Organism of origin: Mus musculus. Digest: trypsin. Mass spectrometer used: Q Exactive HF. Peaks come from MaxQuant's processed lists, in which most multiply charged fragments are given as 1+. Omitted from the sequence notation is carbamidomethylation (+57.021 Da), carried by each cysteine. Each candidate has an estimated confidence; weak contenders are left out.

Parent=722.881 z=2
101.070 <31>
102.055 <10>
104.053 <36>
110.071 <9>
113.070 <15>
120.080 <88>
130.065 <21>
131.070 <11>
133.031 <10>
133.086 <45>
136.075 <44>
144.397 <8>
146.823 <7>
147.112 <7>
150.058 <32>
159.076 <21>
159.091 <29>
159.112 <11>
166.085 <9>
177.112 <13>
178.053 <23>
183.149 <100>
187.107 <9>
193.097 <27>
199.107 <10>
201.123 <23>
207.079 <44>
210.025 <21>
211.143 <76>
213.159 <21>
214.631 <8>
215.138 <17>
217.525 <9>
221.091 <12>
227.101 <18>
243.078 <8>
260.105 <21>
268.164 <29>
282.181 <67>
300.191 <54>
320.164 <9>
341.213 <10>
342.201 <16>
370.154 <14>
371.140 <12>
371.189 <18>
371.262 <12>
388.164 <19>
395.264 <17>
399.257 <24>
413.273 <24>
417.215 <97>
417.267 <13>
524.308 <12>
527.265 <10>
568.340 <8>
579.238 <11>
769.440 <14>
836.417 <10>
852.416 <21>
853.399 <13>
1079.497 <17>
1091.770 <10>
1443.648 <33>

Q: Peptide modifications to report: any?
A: No modifications to list.

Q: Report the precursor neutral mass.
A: The value is 1443.747 Da, the product of (m/z − 1.00728) and 2.

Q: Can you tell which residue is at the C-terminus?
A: M (methionine).

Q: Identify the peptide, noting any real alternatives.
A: VSLVLEQMQPLGM
Estimated confidence: 99%

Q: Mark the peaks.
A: 101.070 [immonium Q]; 102.055 [immonium E]; 104.053 [immonium M]; 150.058 [y1]; 159.112 [a2]; 187.107 [b2]; 207.079 [y2]; 268.164 [int PLG]; 282.181 [b3-H2O]; 300.191 [b3]; 320.164 [y3]; 342.201 [int VLE]; 371.189 [int LEQ]; 371.262 [a4]; 388.164 [int QMQ]; 399.257 [b4]; 413.273 [int SLVL]; 417.215 [y4]; 769.440 [b7]

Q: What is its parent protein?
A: Cingulin (Cgn, P59242), residues 325 to 337.

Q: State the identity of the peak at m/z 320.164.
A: m/z 320.164 is due to y3, that is, the last 3 residues (LGM), charge 1+.

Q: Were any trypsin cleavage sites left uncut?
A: No.

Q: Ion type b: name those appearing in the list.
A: b2, b3, b4 and b7.